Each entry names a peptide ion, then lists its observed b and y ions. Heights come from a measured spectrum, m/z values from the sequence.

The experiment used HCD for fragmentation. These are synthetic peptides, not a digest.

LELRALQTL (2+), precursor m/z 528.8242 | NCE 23
132.102 Th / 13 (y1)
233.150 Th / 77 (y2)
243.134 Th / 24 (b2)
348.724 Th / 2 (b6^2+)
356.218 Th / 4 (b3)
361.208 Th / 9 (y3)
412.753 Th / 24 (b7^2+)
463.277 Th / 35 (b8^2+)
472.282 Th / 1 (y8^2+)
512.319 Th / 6 (b4)
583.356 Th / 5 (b5)
696.440 Th / 30 (b6)
701.430 Th / 5 (y6)
814.515 Th / 29 (y7)
824.499 Th / 100 (b7)
925.547 Th / 19 (b8)
943.557 Th / 7 (y8)

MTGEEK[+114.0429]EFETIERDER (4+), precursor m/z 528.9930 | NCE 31
175.119 Th / 11 (y1)
233.095 Th / 24 (b2)
288.148 Th / 3 (y4^2+)
304.162 Th / 83 (y2)
352.670 Th / 2 (y5^2+)
398.863 Th / 2 (y9^3+)
409.212 Th / 5 (y6^2+)
419.159 Th / 4 (b4)
459.736 Th / 30 (y7^2+)
522.590 Th / 7 (y11^3+)
524.257 Th / 43 (y8^2+)
548.202 Th / 4 (b5)
565.604 Th / 8 (y12^3+)
597.791 Th / 96 (y9^2+)
608.618 Th / 29 (y13^3+)
627.626 Th / 48 (y14^3+)
661.308 Th / 85 (y15^3+)
662.312 Th / 100 (y10^2+)
783.381 Th / 34 (y11^2+)
790.340 Th / 3 (b6)
847.903 Th / 34 (y12^2+)
912.424 Th / 9 (y13^2+)
940.935 Th / 8 (y14^2+)

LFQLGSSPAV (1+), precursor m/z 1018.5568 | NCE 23
261.160 Th / 2 (b2)
286.176 Th / 19 (y3)
373.208 Th / 16 (y4)
389.218 Th / 25 (b3)
460.240 Th / 3 (y5)
502.302 Th / 16 (b4)
517.262 Th / 16 (y6)
559.324 Th / 27 (b5)
630.346 Th / 38 (y7)
646.356 Th / 27 (b6)
733.388 Th / 100 (b7)
758.404 Th / 21 (y8)
830.441 Th / 3 (b8)
901.478 Th / 24 (b9)
905.473 Th / 2 (y9)

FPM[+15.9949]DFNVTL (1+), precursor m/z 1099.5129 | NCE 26
245.128 Th / 4 (b2)
392.164 Th / 5 (b3)
507.191 Th / 39 (b4)
654.259 Th / 35 (b5)
768.302 Th / 51 (b6)
867.371 Th / 100 (b7)
952.444 Th / 15 (y8)
968.418 Th / 27 (b8)

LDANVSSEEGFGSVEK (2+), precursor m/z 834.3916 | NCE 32
147.113 Th / 6 (y1)
229.118 Th / 46 (b2)
276.155 Th / 9 (y2)
300.155 Th / 18 (b3)
375.224 Th / 8 (y3)
414.198 Th / 31 (b4)
462.256 Th / 11 (y4)
513.267 Th / 18 (b5)
519.277 Th / 27 (y5)
600.299 Th / 2 (b6)
666.346 Th / 10 (y6)
723.367 Th / 29 (y7)
852.410 Th / 17 (y8)
981.452 Th / 12 (y9)
1068.484 Th / 32 (y10)
1155.516 Th / 100 (y11)
1254.585 Th / 17 (y12)
1368.628 Th / 7 (y13)
1439.665 Th / 3 (y14)
1554.692 Th / 2 (y15)

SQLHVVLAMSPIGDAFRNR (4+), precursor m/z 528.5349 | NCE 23
216.098 Th / 3 (b2)
332.188 Th / 3 (y5^2+)
332.692 Th / 4 (b6^2+)
349.189 Th / 27 (y9^3+)
378.200 Th / 13 (y10^3+)
389.235 Th / 4 (b7^2+)
418.212 Th / 5 (y7^2+)
421.880 Th / 3 (y11^3+)
424.753 Th / 9 (b8^2+)
466.241 Th / 2 (b4)
474.754 Th / 7 (y8^2+)
490.273 Th / 4 (b9^2+)
523.281 Th / 100 (y9^2+)
533.789 Th / 7 (b10^2+)
565.309 Th / 5 (b5)
566.797 Th / 64 (y10^2+)
594.986 Th / 1 (y16^3+)
632.317 Th / 34 (y11^2+)
632.681 Th / 4 (y17^3+)
663.369 Th / 1 (y5)
664.378 Th / 13 (b6)
667.835 Th / 22 (y12^2+)
724.377 Th / 7 (y13^2+)
724.882 Th / 7 (b14^2+)
773.912 Th / 1 (y14^2+)
777.462 Th / 10 (b7)
823.446 Th / 2 (y15^2+)
848.499 Th / 25 (b8)
979.539 Th / 6 (b9)
1066.571 Th / 2 (b10)

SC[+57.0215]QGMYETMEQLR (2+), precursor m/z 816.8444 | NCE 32
175.119 Th / 21 (y1)
248.070 Th / 45 (b2)
288.203 Th / 11 (y2)
376.129 Th / 8 (b3)
416.262 Th / 17 (y3)
433.150 Th / 20 (b4)
545.304 Th / 22 (y4)
564.190 Th / 7 (b5)
676.345 Th / 22 (y5)
727.254 Th / 2 (b6)
777.392 Th / 61 (y6)
906.435 Th / 62 (y7)
1069.498 Th / 100 (y8)
1200.539 Th / 30 (y9)
1257.560 Th / 87 (y10)
1385.619 Th / 30 (y11)

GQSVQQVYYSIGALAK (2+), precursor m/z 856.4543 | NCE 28
147.113 Th / 8 (y1)
186.087 Th / 40 (b2)
218.150 Th / 16 (y2)
273.119 Th / 36 (b3)
331.234 Th / 16 (y3)
372.188 Th / 10 (b4)
402.271 Th / 9 (y4)
459.293 Th / 37 (y5)
500.246 Th / 9 (b5)
572.377 Th / 16 (y6)
628.305 Th / 8 (b6)
659.409 Th / 37 (y7)
670.864 Th / 3 (y12^2+)
727.373 Th / 9 (b7)
822.472 Th / 41 (y8)
890.437 Th / 3 (b8)
985.535 Th / 100 (y9)
1053.500 Th / 2 (b9)
1084.604 Th / 50 (y10)
1212.662 Th / 44 (y11)
1340.721 Th / 43 (y12)
1439.789 Th / 6 (y13)
1526.821 Th / 10 (y14)

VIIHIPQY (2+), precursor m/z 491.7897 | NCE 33
182.081 Th / 88 (y1)
213.160 Th / 33 (b2)
288.697 Th / 2 (b5^2+)
310.140 Th / 8 (y2)
326.244 Th / 3 (b3)
337.223 Th / 2 (b6^2+)
401.253 Th / 2 (b7^2+)
407.193 Th / 67 (y3)
463.303 Th / 100 (b4)
520.277 Th / 11 (y4)
576.387 Th / 96 (b5)
657.336 Th / 2 (y5)
673.440 Th / 11 (b6)
770.420 Th / 8 (y6)
801.498 Th / 18 (b7)
883.504 Th / 3 (y7)

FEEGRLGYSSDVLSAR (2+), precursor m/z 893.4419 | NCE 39
175.119 Th / 86 (y1)
246.156 Th / 12 (y2)
277.118 Th / 50 (b2)
333.188 Th / 10 (y3)
406.161 Th / 6 (b3)
446.272 Th / 8 (y4)
545.341 Th / 91 (y5)
619.283 Th / 22 (b5)
621.275 Th / 10 (b11^2+)
660.367 Th / 8 (y6)
690.865 Th / 31 (y13^2+)
747.400 Th / 9 (y7)
755.386 Th / 32 (y14^2+)
834.432 Th / 19 (y8)
997.495 Th / 16 (y9)
1039.484 Th / 7 (b9)
1054.516 Th / 49 (y10)
1167.600 Th / 36 (y11)
1241.543 Th / 100 (b11)
1340.612 Th / 16 (b12)
1540.728 Th / 6 (b14)

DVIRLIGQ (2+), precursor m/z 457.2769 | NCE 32
147.076 Th / 20 (y1)
204.098 Th / 32 (y2)
215.103 Th / 14 (b2)
484.288 Th / 21 (b4)
586.367 Th / 29 (y5)
597.372 Th / 32 (b5)
699.451 Th / 100 (y6)
710.456 Th / 36 (b6)
767.477 Th / 21 (b7)